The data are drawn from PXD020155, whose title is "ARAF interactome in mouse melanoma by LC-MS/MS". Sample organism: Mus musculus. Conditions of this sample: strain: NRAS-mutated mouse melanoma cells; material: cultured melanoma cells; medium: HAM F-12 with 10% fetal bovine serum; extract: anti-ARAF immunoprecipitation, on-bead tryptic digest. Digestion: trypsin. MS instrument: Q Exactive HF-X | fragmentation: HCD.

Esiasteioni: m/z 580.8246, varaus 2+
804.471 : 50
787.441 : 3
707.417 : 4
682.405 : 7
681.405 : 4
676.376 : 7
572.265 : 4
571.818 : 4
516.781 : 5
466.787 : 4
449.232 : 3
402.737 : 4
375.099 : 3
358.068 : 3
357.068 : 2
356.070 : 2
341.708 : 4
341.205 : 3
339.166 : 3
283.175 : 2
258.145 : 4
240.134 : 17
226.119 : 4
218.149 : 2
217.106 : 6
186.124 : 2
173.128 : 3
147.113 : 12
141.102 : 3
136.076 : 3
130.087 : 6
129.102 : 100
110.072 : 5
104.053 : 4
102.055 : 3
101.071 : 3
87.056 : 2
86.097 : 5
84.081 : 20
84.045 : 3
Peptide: [+42.0106]-GEKPGTRVFK
ID confidence: 0.90
PTMs: acetylation on the N-terminus | Error: -0.3 ppm | Bonds covered: 4 of 9 | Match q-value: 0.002 | From protein: Beta-arrestin-2 (Arrb2, Q91YI4) | Precursor neutral mass: 1159.635 Da | Order not fixed by the main ion series: G1-E2, G5-F9
Peaks accounted for:
  84.05 imm E-H2O
  84.08 imm K-NH3
  102.06 imm E
  129.10 y1-H2O
  130.09 y1-NH3
  147.11 y1
  283.18 KPG internal
  339.17 b3-H2O
  402.74 y7²⁺
  466.79 y8²⁺
  571.82 precursor-H2O²⁺
  707.42 y6
  787.44 y7-NH3
  804.47 y7